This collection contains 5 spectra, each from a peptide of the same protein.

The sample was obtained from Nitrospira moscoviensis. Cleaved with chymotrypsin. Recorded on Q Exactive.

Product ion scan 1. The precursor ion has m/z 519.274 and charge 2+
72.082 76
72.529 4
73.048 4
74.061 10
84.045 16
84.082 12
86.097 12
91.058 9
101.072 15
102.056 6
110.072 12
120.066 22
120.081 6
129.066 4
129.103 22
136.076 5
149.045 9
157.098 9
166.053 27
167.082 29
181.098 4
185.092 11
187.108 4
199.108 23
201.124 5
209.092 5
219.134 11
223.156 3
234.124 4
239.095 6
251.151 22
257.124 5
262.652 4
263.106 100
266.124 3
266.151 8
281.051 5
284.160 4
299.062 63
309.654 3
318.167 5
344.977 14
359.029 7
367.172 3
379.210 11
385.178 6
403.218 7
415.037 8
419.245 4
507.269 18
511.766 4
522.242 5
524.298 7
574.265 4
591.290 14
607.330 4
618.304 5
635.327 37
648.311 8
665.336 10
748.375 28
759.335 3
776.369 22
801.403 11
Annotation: 120.07 [y1 +T] | 219.13 [y2 +V] | 403.22 [y4 +PS] | 251.15 [b2 +LH] | 379.21 [b3 +Q] | 507.27 [b5 +GA] | 635.33 [b6 +Q] | 318.17 [b6 2+] | 102.06 [y1-H2O] | 201.12 [y2-H2O] | 618.30 [b6-NH3] | 309.65 [b6-NH3 2+] | 801.40 [b8-H2O] | 223.16 [a2] | 607.33 [a6] | 257.12 [internal QGA] | 266.15 [internal PSV-H2O] | 284.16 [internal PSV] | 72.08 [Imm-V] | 74.06 [Imm-T] | 84.05 [Imm-Q-NH3] | 86.10 [Imm-L/I] | 101.07 [Imm-Q] | 110.07 [Imm-H]
Suggested sequence: LHQGAQPSVT (99%)

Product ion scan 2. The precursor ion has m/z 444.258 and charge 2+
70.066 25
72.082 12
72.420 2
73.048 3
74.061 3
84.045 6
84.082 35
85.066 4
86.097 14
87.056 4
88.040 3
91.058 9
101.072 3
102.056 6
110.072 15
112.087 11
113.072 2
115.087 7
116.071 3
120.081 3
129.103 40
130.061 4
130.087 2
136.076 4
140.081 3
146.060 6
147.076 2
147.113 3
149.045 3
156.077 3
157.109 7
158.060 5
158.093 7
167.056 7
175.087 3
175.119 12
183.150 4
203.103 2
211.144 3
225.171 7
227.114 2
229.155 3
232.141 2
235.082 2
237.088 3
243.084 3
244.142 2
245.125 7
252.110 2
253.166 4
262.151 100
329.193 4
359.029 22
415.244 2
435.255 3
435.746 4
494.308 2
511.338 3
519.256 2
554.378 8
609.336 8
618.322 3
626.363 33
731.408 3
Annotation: 175.12 [y1 +R] | 262.15 [y2 +S] | 519.26 [y5 +AAD] | 618.32 [y6 +V] | 731.41 [y7 +L] | 511.34 [b5] | 626.36 [b6 +D] | 157.11 [y1-H2O] | 158.09 [y1-NH3] | 244.14 [y2-H2O] | 245.13 [y2-NH3] | 253.17 [b2-NH3] | 494.31 [b5-NH3] | 609.34 [b6-NH3] | 435.26 [precursor-H2O 2+] | 435.75 [precursor-NH3 2+] | 72.08 [Imm-V] | 86.10 [Imm-L/I] | 88.04 [Imm-D] | 112.09 [Imm-R-NH3]
Suggested sequence: RLVAADSR (99%)

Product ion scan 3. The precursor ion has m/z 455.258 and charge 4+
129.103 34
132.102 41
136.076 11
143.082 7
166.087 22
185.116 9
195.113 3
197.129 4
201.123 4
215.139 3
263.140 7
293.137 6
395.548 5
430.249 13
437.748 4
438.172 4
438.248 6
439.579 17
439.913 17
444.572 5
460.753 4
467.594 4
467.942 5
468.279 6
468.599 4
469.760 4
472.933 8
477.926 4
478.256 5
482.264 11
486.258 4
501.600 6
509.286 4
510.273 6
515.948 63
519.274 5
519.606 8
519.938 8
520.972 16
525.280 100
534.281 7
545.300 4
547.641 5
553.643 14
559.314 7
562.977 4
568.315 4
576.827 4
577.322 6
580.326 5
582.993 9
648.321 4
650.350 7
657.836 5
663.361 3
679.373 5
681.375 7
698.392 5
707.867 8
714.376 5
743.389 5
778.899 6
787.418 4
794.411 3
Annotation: 132.10 [y1 +L] | 520.97 [y13 3+] | 559.31 [y14 3+ +D] | 582.99 [y15 3+ +A] | 143.08 [b2 +AA] | 486.26 [b9 2+] | 395.55 [b11 3+ +GR] | 444.57 [b12 3+ +F] | 482.26 [b13 3+ +L] | 787.42 [b14 2+ +E] | 525.28 [b14 3+] | 562.98 [b15 3+ +I] | 657.84 [b12-NH3 2+] | 714.38 [b13-NH3 2+] | 778.90 [b14-NH3 2+]
Suggested sequence: AADSRKARDGRFLEIL (99%)

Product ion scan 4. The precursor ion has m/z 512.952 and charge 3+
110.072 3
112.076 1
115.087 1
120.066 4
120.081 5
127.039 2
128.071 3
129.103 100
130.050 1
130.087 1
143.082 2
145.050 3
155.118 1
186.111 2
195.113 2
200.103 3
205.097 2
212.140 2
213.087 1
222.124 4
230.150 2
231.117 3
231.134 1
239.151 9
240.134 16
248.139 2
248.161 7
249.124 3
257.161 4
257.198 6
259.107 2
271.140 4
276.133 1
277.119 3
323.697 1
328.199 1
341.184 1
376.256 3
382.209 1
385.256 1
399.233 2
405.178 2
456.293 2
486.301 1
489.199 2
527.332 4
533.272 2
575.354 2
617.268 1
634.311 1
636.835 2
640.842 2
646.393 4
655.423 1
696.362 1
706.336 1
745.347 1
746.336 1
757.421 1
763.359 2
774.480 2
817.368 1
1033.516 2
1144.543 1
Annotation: 120.07 [y1 +T] | 248.16 [y2 +K] | 376.26 [y3 +K] | 575.35 [y5 +AQ] | 646.39 [y6 +A] | 323.70 [y6 2+] | 774.48 [y7 +K] | 640.84 [y11 2+] | 257.16 [b2 +KQ] | 533.27 [b4 +FE] | 634.31 [b5 +T] | 763.36 [b6 +E] | 1033.52 [b9 +KAA] | 230.15 [y2-H2O] | 231.13 [y2-NH3] | 486.30 [y4-H2O] | 696.36 [y12-NH3 2+] | 239.15 [b2-H2O] | 240.13 [b2-NH3] | 120.08 [b2-H2O 2+] | 745.35 [b6-H2O] | 746.34 [b6-NH3] | 1144.54 [b10-NH3] | 636.84 [b11-NH3 2+] | 271.14 [internal AAQ] | 328.20 [internal AQK] | 385.26 [internal QKK] | 399.23 [internal KAAQ] | 405.18 [internal QFE] | 456.29 [internal AQKK]
Suggested sequence: KQFETEKAAQKKT (99%)

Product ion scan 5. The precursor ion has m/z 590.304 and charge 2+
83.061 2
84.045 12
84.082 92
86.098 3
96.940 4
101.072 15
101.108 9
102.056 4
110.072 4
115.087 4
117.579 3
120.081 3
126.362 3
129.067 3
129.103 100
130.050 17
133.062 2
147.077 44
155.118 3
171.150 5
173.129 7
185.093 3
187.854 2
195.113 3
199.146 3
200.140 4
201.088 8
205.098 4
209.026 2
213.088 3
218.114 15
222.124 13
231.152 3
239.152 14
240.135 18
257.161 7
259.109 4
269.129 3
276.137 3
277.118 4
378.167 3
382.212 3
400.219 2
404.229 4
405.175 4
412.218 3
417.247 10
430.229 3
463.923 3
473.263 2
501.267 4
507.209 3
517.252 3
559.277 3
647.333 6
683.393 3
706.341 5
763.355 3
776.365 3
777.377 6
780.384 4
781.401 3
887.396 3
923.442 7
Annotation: 147.08 [y1 +Q] | 218.11 [y2 +A] | 417.25 [y4 +KA] | 647.33 [y6 +TE] | 776.37 [y7 +E] | 923.44 [y8 +F] | 257.16 [b2 +KQ] | 404.23 [b3 +F] | 763.36 [b6 +ETE] | 129.07 [y1-H2O] | 130.05 [y1-NH3] | 201.09 [y2-NH3] | 400.22 [y4-NH3] | 517.25 [y9-H2O 2+] | 239.15 [b2-H2O] | 240.14 [b2-NH3] | 101.11 [a1] | 378.17 [internal FET] | 405.18 [internal QFE] | 430.23 [internal TEKA] | 507.21 [internal FETE] | 84.05 [Imm-E-H2O] | 84.08 [Imm-K-NH3] | 101.07 [Imm-Q] | 102.06 [Imm-E] | 120.08 [Imm-F]
Suggested sequence: KQFETEKAAQ (99%)

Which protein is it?
Small ribosomal subunit protein bS16 (rpsP, A0A0K2GGK0).

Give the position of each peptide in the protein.
RLVAADSR (19-26), AADSRKARDGRFLEIL (22-37), LHQGAQPSVT (60-69), KQFETEKAAQ (81-90), KQFETEKAAQKKT (81-93).

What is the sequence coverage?
Coverage by residue: 42 of 96 (44%).